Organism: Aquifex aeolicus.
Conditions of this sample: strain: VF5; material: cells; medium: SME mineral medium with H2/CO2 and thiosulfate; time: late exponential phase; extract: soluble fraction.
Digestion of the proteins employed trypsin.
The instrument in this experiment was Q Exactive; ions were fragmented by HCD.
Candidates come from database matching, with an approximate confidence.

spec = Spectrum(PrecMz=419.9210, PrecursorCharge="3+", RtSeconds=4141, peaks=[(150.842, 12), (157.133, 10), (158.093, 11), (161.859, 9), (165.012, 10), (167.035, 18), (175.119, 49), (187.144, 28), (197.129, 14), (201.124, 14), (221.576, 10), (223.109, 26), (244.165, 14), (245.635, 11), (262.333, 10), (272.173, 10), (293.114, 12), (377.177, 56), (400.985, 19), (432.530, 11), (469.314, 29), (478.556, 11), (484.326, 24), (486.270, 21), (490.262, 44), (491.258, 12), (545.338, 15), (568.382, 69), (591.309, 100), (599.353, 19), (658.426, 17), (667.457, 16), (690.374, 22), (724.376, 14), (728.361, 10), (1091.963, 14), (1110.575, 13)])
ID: KAVIGVVTISDR
Match confidence: firm
Modifications: none
Elemental formula: C55H100N16O17
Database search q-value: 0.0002
Protein match: Molybdopterin adenylyltransferase (mog, O66472)
Precursor neutral mass: 1256.741 Da
Order taken from the database: K1-G5, S10-D11
Interpreted peaks: 158.093 y1-NH3 | 175.119 y1 | 201.124 internal VT | 245.635 y4²⁺ | 377.177 y3 | 469.314 b5 | 490.262 y4 | 568.382 b6 | 591.309 y5 | 667.457 b7 | 690.374 y6